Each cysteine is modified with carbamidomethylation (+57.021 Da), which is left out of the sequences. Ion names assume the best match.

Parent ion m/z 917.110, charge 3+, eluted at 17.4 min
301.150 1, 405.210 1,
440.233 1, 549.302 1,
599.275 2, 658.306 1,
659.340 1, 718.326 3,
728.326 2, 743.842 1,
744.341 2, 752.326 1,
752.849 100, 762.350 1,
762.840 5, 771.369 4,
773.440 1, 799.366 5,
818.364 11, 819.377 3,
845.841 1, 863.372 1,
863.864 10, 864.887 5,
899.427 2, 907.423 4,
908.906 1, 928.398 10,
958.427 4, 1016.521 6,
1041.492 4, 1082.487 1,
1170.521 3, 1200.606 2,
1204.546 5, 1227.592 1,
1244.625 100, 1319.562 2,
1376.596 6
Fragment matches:
599.28  y5
728.33  y6 +E
799.37  y7 +A
928.40  y8 +E
1041.49  y9 +I
1204.55  y10 +Y
1319.56  y11 +D
1376.60  y12 +G
752.85  y13++ +K
743.84  y13-H2O++
744.34  y13-NH3++
1227.59  b10-H2O
301.15  int(KGD)
Assignment: [+42.0106]-LKEEGNEQFKKGDYIEAESSYSR
Estimated confidence: 90%
Protein match: Tetratricopeptide repeat protein 1 (TTC1, Q99614)
Taxon: Homo sapiens
Precursor neutral mass: 2748.308 Da
Order not fixed by the main ion series: L1-K10, S19-R23

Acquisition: In terms of species, the sample is from Homo sapiens. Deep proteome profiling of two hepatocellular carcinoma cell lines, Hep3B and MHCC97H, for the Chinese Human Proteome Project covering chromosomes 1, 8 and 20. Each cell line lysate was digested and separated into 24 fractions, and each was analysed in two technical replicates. Recorded for this sample: run type: fraction series; strain: MHCC97H; material: cells; health: hepatocellular carcinoma; method: Q Exactive, data-dependent LC-MS/MS; fraction: fraction 16. Fragmentation by HCD.